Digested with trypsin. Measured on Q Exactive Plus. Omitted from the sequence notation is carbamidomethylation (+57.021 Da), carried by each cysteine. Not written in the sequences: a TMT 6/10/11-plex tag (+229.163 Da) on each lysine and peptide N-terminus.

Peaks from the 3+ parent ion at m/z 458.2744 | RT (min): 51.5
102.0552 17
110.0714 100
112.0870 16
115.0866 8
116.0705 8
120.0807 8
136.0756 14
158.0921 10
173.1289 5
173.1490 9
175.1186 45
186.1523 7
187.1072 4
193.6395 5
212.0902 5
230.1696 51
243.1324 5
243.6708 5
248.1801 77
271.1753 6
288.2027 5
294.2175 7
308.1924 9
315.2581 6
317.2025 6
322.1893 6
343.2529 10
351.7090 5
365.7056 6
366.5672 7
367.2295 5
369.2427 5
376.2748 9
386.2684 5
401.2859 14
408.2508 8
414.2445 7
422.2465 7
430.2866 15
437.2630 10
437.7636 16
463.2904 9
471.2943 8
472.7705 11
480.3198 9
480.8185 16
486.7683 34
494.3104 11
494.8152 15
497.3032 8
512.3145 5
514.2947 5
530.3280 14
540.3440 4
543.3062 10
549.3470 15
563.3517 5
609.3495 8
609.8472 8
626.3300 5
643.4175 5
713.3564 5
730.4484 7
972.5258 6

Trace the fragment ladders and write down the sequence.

Precursor (3+) at m/z 458.2744: neutral mass 1371.801 Da.

y series, read from the C-terminus, starting from water plus a proton (19.018):
y1 175.1186: +156.1008 = R
y2 288.2027: +113.0841 = L/I
y3 401.2859: +113.0832 = L/I
y4 530.3280: +129.0421 = E
y5 643.4175: +113.0895 = L/I
y6 730.4484: +87.0309 = S
End of the y ladder to MH+: 642.36 = a stretch of undetermined residues

b ions, from the N-terminus, starting at a proton (1.007):
b1 386.2684: +385.2611 = R with the terminal +229.16
b? 972.5258: +586.2574 = a stretch of undetermined residues
From the last b ion to the whole peptide (MH+, less water): 382.27 = a stretch of undetermined residues

Between the cleavages of b 386.2684 and y 730.4484, by the precursor mass: 257.10 = possibly A + W, or C(+57.02) + P, or E + Q

From these steps alone: R[257.10 Da]SLELLR. Any L could be I.

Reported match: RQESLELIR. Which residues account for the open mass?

Gap 257.10 -> QE (257.101)
Peptide mass: 1371.804 Da (calculated).

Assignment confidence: firm
Peak assignments: E immonium = 102.0552, R-NH3 immonium = 112.0870, y1-NH3 = 158.0921, y1 = 175.1186, b1(2+) = 193.6395, intact tag = 230.1696, y2-NH3 = 271.1753, y2 = 288.2027, b3(2+) = 322.1893, b4(2+) = 365.7056, b1 = 386.2684, y3 = 401.2859, b5(2+) = 422.2465, b6(2+) = 486.7683, b2-NH3 = 497.3032, y4-H2O = 512.3145, y4 = 530.3280, b7(2+) = 543.3062, y5 = 643.4175, y6 = 730.4484, b6 = 972.5258